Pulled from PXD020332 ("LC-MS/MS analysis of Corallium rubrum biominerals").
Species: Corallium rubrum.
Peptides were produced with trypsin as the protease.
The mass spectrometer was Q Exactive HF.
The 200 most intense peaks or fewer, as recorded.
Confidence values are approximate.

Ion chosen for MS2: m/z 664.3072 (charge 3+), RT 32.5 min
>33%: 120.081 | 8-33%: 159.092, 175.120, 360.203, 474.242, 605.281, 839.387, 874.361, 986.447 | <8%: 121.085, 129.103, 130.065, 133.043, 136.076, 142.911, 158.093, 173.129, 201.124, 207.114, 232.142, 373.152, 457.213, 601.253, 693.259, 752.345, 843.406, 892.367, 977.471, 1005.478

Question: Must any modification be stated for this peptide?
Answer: Yes, this peptide carries carbamidomethylation on C3 and carbamidomethylation on C5.

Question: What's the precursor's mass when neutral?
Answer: From (m/z − 1.00728) × 3 we get 1989.900 Da.

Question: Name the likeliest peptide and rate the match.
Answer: RQC[Carbamidomethyl]SC[Carbamidomethyl]ISIFSFMNQGR
Match probability: 0.99
Other contenders: n/a

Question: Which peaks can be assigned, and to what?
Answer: 120.081 = immonium F, 121.085 = immonium F isotope, 133.043 = immonium C(cam), 158.093 = y1-NH3, 173.129 = int(IS-CO), 175.120 = y1, 201.124 = int(IS), 232.142 = y2, 360.203 = y3, 457.213 = y4-NH3, 474.242 = y4, 605.281 = y5, 752.345 = y6, 839.387 = y7, 874.361 = b7-H2O, 892.367 = b7, 977.471 = a8, 986.447 = y8, 1005.478 = b8